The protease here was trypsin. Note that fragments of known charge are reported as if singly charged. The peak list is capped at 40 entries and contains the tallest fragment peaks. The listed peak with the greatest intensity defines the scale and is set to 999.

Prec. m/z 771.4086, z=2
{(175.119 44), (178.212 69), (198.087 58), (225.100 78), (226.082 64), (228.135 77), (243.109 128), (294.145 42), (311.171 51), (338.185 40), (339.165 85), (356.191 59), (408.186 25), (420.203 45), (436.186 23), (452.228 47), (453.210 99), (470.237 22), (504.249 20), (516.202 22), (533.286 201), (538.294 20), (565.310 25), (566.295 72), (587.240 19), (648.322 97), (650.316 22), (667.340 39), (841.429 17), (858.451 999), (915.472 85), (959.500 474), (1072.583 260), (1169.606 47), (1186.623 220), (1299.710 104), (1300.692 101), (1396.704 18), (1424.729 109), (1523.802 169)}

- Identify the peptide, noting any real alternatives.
  QNLNLTPIDIMNR
Estimated confidence: almost certain
Not ruled out: none

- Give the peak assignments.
  y1+ (175.119); b2-H2O+ (225.100); b2-NH3+ (226.082); internal-NL (228.135); b2+ (243.109); b3-H2O+ (338.185); b3-NH3+ (339.165); b3+ (356.191); y3+ (420.203); b4-H2O+ (452.228); b4-NH3+ (453.210); b4+ (470.237); y4+ (533.286); b5-H2O+ (565.310); b5-NH3+ (566.295); b6-NH3+ (667.340); y7-NH3+ (841.429); y7+ (858.451); y8+ (959.500); y9+ (1072.583); y10-NH3+ (1169.606); y10+ (1186.623); y11+ (1299.710)

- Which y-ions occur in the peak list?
  y1, y3, y4, y7, y8, y9, y10 and y11.